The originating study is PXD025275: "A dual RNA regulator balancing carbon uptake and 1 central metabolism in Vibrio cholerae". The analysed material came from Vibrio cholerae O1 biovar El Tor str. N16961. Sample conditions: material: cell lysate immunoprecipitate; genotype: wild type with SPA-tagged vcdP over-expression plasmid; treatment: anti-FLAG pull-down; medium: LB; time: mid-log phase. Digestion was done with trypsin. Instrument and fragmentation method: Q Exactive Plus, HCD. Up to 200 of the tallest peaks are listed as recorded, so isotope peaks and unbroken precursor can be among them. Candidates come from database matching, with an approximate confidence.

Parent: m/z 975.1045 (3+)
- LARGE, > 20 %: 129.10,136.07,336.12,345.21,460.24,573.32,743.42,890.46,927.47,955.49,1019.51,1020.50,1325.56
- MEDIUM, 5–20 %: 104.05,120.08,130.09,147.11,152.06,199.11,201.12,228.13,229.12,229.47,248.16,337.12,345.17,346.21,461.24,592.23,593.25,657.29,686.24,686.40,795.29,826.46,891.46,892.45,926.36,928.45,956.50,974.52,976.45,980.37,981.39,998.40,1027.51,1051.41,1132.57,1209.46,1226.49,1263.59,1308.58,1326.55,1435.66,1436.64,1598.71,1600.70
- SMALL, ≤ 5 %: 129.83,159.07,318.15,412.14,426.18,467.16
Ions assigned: y1 = 147.11, y2 = 248.16, y3 = 345.21, y4 = 460.24, y5 = 573.32, y6 = 686.40, y7 = 743.42, y8 = 890.46, y9 = 1019.51, y10 = 1132.57, y13 = 1435.66, y14 = 1598.71, y17^2 = 928.45, b6 = 592.23, b9 = 926.36, b13 = 1226.49, b14 = 1325.56, y1-18 = 129.10, y1-17 = 130.09, y8-64 = 826.46, b5-17 = 412.14, b8-17 = 795.29, b10-17 = 980.37, b11-17 = 1051.41, b13-17 = 1209.46, internal TG = 159.07, internal PT = 199.11, internal LD-28 = 201.12, internal LD = 229.12, internal YGD = 336.12, internal YGDM = 467.16, imm(M) = 104.05, imm(Y) = 136.07, internal YGD iso1 = 337.12, y3 iso1 = 346.21, y4 iso1 = 461.24, y8 iso1 = 891.46, b14 iso1 = 1326.55
Suggested sequence: AGEGNYGYNAATGVYGDMIEM[Oxidation]GILDPTK [0.99]
Modifications: oxidation on M21; Bonds covered: 16 of 27; Protein match: Chaperonin GroEL 1 (groEL1, Q9KNR7); Location: 471-498; Neutral mass: 2922.292 Da